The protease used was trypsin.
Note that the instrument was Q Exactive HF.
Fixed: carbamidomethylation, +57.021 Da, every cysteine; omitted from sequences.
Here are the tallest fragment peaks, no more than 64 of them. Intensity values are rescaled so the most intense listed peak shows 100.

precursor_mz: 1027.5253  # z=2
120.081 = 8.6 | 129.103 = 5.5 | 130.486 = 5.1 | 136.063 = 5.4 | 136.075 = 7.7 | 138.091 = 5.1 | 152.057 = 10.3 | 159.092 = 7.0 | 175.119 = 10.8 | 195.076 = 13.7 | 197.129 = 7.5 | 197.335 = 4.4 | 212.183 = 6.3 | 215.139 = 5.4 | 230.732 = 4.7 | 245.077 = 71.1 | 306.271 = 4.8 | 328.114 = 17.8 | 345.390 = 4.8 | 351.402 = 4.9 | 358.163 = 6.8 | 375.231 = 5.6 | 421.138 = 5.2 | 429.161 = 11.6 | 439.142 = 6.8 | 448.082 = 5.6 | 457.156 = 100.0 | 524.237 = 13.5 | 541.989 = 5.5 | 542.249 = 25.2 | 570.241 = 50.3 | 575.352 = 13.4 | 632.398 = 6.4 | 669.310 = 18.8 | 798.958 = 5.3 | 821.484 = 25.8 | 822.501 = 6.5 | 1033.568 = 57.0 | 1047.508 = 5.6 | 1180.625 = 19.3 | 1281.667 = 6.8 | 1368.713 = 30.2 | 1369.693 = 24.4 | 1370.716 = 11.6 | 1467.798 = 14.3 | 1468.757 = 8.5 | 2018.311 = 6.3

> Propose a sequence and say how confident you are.
QTDEIVSTFPDFVSLVTR
Assignment confidence: 0.99

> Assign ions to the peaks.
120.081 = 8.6 Imm-F | 129.103 = 5.5 unknown | 130.486 = 5.1 unknown | 136.063 = 5.4 unknown | 136.075 = 7.7 unknown | 138.091 = 5.1 unknown | 152.057 = 10.3 unknown | 159.092 = 7.0 unknown | 175.119 = 10.8 y1 | 195.076 = 13.7 unknown | 197.129 = 7.5 unknown | 197.335 = 4.4 unknown | 212.183 = 6.3 unknown | 215.139 = 5.4 unknown | 230.732 = 4.7 unknown | 245.077 = 71.1 internal-DE | 306.271 = 4.8 unknown | 328.114 = 17.8 b3-17 | 345.390 = 4.8 unknown | 351.402 = 4.9 unknown | 358.163 = 6.8 internal-DEI | 375.231 = 5.6 y3 | 421.138 = 5.2 unknown | 429.161 = 11.6 unknown | 439.142 = 6.8 unknown | 448.082 = 5.6 unknown | 457.156 = 100.0 b4-17 | 524.237 = 13.5 unknown | 541.989 = 5.5 unknown | 542.249 = 25.2 unknown | 570.241 = 50.3 b5-17 | 575.352 = 13.4 y5 | 632.398 = 6.4 unknown | 669.310 = 18.8 b6-17 | 798.958 = 5.3 unknown | 821.484 = 25.8 y7 | 822.501 = 6.5 unknown | 1033.568 = 57.0 y9 | 1047.508 = 5.6 unknown | 1180.625 = 19.3 y10 | 1281.667 = 6.8 y11 | 1368.713 = 30.2 y12 | 1369.693 = 24.4 unknown | 1370.716 = 11.6 unknown | 1467.798 = 14.3 y13 | 1468.757 = 8.5 unknown | 2018.311 = 6.3 unknown